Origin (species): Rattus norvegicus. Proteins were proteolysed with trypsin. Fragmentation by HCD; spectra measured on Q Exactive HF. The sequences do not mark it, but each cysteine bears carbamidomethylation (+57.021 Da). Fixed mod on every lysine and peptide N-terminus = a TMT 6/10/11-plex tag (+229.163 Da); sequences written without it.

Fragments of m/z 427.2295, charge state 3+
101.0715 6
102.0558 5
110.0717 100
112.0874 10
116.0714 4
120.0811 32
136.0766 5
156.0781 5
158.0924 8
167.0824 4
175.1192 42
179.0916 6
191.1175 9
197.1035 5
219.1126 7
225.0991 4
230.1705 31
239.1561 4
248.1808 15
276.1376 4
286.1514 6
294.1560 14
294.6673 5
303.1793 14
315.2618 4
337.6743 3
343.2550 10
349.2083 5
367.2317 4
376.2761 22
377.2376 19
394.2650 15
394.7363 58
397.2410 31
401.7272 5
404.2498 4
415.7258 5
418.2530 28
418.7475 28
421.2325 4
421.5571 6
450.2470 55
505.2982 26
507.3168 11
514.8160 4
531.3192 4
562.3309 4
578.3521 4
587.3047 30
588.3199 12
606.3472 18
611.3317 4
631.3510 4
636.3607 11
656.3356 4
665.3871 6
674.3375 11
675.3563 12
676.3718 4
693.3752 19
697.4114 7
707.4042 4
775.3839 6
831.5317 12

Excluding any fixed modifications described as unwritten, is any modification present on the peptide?
No, nothing to report.

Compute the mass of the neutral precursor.
The neutral mass is 1278.667 Da, from (m/z − 1.00728) × 3.

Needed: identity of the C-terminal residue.
Arginine [R].

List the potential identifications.
* FQTSHFQR, 99%

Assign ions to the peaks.
101.0715 = immonium Q, 110.0717 = immonium H, 112.0874 = immonium R-NH3, 120.0811 = immonium F, 158.0924 = y(1)-NH3, 175.1192 = y(1), 197.1035 = internal-SH-CO, 225.0991 = internal-SH, 230.1705 = tag ion, 286.1514 = y(2)-NH3, 294.1560 = y(4)++, 303.1793 = y(2), 337.6743 = y(5)++, 377.2376 = b(1), 415.7258 = b(5)++, 421.2325 = parent-H2O+++, 421.5571 = parent-NH3+++, 450.2470 = y(3), 505.2982 = b(2), 578.3521 = a(3), 587.3047 = y(4), 606.3472 = b(3), 656.3356 = y(5)-H2O, 665.3871 = a(4), 674.3375 = y(5), 693.3752 = b(4), 775.3839 = y(6)